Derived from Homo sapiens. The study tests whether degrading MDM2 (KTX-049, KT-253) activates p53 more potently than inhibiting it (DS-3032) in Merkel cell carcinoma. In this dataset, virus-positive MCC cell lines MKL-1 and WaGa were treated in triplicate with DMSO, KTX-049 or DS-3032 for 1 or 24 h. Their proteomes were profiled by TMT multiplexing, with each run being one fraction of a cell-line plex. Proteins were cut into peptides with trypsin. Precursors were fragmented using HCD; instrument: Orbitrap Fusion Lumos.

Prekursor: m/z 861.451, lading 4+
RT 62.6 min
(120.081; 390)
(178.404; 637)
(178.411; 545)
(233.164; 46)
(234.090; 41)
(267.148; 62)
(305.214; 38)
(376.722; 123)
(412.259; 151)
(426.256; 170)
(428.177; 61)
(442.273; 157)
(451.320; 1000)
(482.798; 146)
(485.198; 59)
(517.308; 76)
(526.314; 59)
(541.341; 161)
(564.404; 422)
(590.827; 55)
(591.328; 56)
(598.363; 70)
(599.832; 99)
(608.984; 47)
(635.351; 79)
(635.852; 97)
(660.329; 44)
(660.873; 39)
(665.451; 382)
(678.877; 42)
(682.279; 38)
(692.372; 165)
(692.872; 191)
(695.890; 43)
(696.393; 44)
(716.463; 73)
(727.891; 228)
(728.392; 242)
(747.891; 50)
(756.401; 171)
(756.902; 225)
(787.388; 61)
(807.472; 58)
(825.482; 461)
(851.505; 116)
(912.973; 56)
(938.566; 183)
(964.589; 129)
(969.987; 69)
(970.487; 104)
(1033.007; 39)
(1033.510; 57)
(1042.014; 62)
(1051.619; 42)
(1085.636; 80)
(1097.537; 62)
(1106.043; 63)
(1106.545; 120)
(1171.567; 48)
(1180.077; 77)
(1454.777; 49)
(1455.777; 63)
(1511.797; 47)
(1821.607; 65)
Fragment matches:
| m/z | ion |
|---|---|
| 451.320 | y1 |
| 825.482 | y4 |
| 564.404 | y2 |
| 120.081 | imm F |
| 665.451 | y3 |
| 728.392 | b12^2+ isotope |
| 727.891 | b12^2+ |
| 756.902 | b13^2+ isotope |
| 692.872 | b11^2+ isotope |
| 938.566 | y5 |
| 756.401 | b13^2+ |
| 426.256 | b6^2+ |
| 692.372 | b11^2+ |
| 541.341 | b2 |
| 442.273 | b1 |
| 482.798 | b7^2+ |
| 964.589 | b7 |
| 376.722 | b5^2+ |
| 1106.545 | b20^2+ isotope |
| 851.505 | b6 |
| 970.487 | b17^2+ isotope |
| 599.832 | b9^2+ |
| 635.852 | b10^2+ isotope |
| 1085.636 | y6 |
| 635.351 | b10^2+ |
| 517.308 | b8-18^2+ |
| 598.363 | b3 |
| 969.987 | b17^2+ |
| 1106.043 | b20^2+ |
| 1455.777 | b12 isotope |
| 1042.014 | b19^2+ |
| 1097.537 | b20-17^2+ |
| 428.177 | internal PNTN(deam) |
| 485.198 | internal PNTN(deam)G |
| 526.314 | b8^2+ |
| 807.472 | y4-18 |
| 1033.510 | b19-18^2+ isotope |
| 591.328 | b9-18^2+ isotope |
| 590.827 | b9-18^2+ |
| 747.891 | b13-17^2+ |
| 1454.777 | b12 |
| 1511.797 | b13 |
| 1051.619 | b8 |
| 1033.007 | b19-18^2+ |
| 305.214 | whole tag |
Possible sequences:
- (tmtpro)-HVGPGVLSM(ox)ANAGPNTN(deam)GSQFFIC(cam)TIK(tmtpro) - moderate, 65%
- (tmtpro)-HVGPGVLSM(ox)ANAGPN(deam)TNGSQFFIC(cam)TIK(tmtpro) - very low, 35%
The site of the modification is ambiguous.
From protein: Peptidyl-prolyl cis-trans isomerase F, mitochondrial (PPIF, P30405)
Protein positions: 134-160
Precursor neutral mass: 3441.775 Da